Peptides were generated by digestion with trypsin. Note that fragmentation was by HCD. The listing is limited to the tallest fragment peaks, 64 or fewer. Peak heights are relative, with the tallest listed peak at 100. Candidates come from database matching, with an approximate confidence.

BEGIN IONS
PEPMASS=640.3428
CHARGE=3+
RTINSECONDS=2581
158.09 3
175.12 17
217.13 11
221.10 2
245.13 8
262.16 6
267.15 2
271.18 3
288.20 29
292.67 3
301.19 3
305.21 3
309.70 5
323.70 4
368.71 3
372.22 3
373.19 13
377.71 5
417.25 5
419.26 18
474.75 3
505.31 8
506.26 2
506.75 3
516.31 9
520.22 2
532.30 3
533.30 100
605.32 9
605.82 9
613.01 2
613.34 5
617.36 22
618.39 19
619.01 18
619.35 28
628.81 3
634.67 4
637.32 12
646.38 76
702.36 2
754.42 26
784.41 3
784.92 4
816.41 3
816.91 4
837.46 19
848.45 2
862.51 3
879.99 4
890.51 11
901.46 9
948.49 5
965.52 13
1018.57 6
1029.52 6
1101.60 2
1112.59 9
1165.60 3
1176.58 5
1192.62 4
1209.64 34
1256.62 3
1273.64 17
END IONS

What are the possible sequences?
[+304.2071]-NNIPFQM[+15.9949]HTVELR
Confidence: very high

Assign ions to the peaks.
y(1)-NH3 at 158.09 | y(1) at 175.12 | int(PF-CO) at 217.13 | int(PF) at 245.13 | y(2)-NH3 at 271.18 | y(2) at 288.20 | tag ion at 305.21 | y(6)-H2O++ at 368.71 | int(PFQ) at 373.19 | y(6)++ at 377.71 | y(3) at 417.25 | b(1) at 419.26 | a(2) at 505.31 | y(8)-H2O++ at 506.26 | y(8)-NH3++ at 506.75 | y(4) at 516.31 | int(PFQM[+15.9949]) at 520.22 | b(2) at 533.30 | y(10)-CH4SO++ at 605.32 | y(10)-CH4SO++ iso1 at 605.82 | y(5) at 617.36 | a(3) at 618.39 | precursor-CH4SO+++ at 619.01 | precursor-CH4SO+++ iso1 at 619.35 | y(10)-NH3++ at 628.81 | precursor-NH3+++ at 634.67 | y(10)++ at 637.32 | b(3) at 646.38 | b(9)++ at 702.36 | y(6) at 754.42 | b(11)++ at 816.41 | b(11)++ iso1 at 816.91 | y(7)-CH4SO at 837.46 | a(5) at 862.51 | b(5) at 890.51 | y(7) at 901.46 | y(8)-CH4SO at 965.52 | b(6) at 1018.57 | y(8) at 1029.52 | b(7)-CH4SO at 1101.60 | y(9)-CH4SO at 1112.59 | b(7) at 1165.60 | y(9) at 1176.58 | y(10)-CH4SO at 1209.64 | y(10)-NH3 at 1256.62 | y(10) at 1273.64

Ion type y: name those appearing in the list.
y1, y2, y3, y4, y5, y6, y7, y8, y9 and y10.